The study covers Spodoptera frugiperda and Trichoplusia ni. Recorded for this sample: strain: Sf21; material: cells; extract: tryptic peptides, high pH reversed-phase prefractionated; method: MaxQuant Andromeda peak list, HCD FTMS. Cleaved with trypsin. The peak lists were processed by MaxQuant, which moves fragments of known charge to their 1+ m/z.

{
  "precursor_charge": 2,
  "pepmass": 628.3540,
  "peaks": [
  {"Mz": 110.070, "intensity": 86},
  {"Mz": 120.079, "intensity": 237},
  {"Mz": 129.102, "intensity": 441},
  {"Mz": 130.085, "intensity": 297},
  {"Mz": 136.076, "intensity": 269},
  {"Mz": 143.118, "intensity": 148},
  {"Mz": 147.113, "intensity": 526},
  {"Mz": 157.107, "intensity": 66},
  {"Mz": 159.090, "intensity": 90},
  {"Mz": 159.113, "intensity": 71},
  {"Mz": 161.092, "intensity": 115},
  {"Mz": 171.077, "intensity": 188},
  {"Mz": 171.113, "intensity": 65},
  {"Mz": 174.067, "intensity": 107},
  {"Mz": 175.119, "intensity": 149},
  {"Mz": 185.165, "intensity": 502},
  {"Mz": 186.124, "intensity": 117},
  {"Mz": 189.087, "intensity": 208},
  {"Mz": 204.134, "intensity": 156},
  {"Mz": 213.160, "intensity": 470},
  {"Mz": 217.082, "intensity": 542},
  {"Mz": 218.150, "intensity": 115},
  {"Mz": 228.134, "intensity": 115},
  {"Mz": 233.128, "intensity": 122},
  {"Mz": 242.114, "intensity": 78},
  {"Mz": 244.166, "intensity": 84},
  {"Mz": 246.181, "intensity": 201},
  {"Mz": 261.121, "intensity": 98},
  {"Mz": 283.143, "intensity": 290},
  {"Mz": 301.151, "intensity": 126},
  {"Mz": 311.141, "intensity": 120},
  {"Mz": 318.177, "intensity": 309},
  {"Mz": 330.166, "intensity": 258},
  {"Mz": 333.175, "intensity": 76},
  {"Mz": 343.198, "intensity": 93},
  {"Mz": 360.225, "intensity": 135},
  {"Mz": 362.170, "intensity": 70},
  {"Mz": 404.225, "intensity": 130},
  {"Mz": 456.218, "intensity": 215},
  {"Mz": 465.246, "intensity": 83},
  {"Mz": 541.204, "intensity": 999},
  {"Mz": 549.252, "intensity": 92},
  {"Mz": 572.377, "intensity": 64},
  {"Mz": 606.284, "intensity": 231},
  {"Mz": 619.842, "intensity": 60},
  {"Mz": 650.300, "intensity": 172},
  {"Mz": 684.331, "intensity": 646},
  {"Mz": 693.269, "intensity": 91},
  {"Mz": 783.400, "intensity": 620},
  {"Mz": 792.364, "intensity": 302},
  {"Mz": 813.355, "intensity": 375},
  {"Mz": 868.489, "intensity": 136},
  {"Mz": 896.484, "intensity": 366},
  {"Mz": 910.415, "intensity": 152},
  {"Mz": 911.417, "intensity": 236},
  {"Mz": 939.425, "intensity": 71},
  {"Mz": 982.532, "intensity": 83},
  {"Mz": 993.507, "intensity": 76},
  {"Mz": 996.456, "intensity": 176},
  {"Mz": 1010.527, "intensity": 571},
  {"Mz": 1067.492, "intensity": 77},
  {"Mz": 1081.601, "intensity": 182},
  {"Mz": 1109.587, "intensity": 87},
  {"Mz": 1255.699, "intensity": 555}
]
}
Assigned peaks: 129.102 y1-H2O | 130.085 y1-NH3 | 147.113 y1 | 246.181 y2 | 343.198 y3-NH3 | 360.225 y3 | 456.218 b4 | 572.377 y5 | 619.842 precursor-NH3^2 | 684.331 b6 | 783.400 b7 | 868.489 a8 | 896.484 b8 | 982.532 a9 | 993.507 b9-NH3 | 1010.527 b9 | 1081.601 a10 | 1109.587 b10 | 1255.699 precursor
Match: RPSDLDVLNVK
ID confidence: firm
Modified residues: none | Chemical formula: C54H94N16O18 | Precursor error: +0.2 ppm | Intensity explained: 38% | Backbone bonds with an ion: 6 of 10 | Observed mass: 1254.693 Da